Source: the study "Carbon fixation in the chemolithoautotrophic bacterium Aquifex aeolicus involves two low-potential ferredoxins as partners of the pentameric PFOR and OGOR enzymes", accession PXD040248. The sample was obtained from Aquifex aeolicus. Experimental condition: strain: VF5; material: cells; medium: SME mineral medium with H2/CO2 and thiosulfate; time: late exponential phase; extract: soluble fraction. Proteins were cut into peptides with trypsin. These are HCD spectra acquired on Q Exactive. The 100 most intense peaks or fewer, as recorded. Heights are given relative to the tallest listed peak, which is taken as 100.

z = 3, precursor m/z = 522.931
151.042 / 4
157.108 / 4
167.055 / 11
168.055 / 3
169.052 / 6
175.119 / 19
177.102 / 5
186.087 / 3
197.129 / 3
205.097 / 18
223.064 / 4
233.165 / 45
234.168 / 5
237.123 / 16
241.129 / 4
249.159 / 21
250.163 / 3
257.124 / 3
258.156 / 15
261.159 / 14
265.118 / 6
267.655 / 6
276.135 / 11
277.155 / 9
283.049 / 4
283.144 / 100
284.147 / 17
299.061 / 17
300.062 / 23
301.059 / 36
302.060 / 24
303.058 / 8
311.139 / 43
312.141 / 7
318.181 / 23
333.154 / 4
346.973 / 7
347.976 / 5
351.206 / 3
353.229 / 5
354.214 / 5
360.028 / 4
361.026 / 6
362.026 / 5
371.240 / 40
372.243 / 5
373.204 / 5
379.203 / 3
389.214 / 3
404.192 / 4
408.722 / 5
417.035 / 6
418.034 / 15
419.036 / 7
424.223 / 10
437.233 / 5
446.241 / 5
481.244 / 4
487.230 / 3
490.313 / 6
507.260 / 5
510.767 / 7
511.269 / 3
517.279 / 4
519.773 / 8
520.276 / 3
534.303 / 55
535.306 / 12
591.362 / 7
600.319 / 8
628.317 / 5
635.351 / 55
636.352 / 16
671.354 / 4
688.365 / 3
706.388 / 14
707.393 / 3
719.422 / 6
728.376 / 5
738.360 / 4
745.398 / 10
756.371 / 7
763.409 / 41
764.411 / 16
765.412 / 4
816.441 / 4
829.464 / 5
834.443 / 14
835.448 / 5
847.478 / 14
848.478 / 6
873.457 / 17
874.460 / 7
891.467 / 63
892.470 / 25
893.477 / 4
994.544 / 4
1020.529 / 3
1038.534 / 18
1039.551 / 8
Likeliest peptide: [Carbamidomethyl]-FYLFGAGATYLMR (60%); else FYLFGAGATYLM[Carbamidomethyl]R (20%)
Positional isomers that this scan does not fully resolve.
What each peak is, assuming the first: 175.119 [y1], 600.319 [y11++], 205.097 [b1], 481.244 [b3], 628.317 [b4], 756.371 [b6], 157.108 [y1-H2O], 283.144 [y4-NH3++], 738.360 [b6-H2O], 177.102 [a1], 728.376 [a6]